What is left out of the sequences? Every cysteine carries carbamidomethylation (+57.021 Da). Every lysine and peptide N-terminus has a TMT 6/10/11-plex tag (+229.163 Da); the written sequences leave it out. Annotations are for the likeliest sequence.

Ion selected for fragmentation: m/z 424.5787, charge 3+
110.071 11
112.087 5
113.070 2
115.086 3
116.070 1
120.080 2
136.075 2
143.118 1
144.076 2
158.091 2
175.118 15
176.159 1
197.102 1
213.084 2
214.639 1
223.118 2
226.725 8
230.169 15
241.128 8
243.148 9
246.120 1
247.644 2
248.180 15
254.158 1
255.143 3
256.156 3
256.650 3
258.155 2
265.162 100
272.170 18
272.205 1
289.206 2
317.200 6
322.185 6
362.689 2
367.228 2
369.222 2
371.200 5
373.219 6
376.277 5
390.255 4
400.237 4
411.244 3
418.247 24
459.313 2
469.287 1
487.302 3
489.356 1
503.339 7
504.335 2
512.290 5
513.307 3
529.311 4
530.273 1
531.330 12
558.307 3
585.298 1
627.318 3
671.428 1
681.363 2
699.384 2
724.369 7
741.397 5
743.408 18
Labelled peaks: imm R-NH3 112.087; y1-NH3 158.091; y1 175.118; PD internal 213.084; y3(2+) 214.639; tag ion 230.169; y2-H2O 254.158; y2-NH3 255.143; y4-H2O(2+) 256.156; y4-NH3(2+) 256.650; TR internal 258.155; y4(2+) 265.162; y2 272.170; a1 289.206; b1 317.200; y6-NH3(2+) 362.689; y6(2+) 371.200; a2 390.255; b2-H2O 400.237; y3-NH3 411.244; b2 418.247; a3 503.339; a3 M+1 504.335; y4-NH3 512.290; b3 531.330; y5-NH3 627.318; y6-NH3 724.369; y6 741.397; b5 743.408
Assignment: STIPDTRPR
Estimated confidence: high
Modified residues: only the fixed ones
Matched intensity: 71%
Bonds covered: 7 of 8
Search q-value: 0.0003
Organism: Arabidopsis thaliana
Observed mass: 1270.714 Da
Stretches of unproven order: P4-D5

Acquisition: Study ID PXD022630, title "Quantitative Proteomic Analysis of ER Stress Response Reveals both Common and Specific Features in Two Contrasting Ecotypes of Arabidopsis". Taxon: Arabidopsis thaliana. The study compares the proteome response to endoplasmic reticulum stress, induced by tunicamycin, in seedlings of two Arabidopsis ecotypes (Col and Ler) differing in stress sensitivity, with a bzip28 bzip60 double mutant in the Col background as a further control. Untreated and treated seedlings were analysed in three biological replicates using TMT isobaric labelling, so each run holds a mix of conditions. Experimental condition: material: whole seedlings. The enzyme used for digestion was trypsin. For these measurements the instrument was Q Exactive and fragmentation was done by HCD.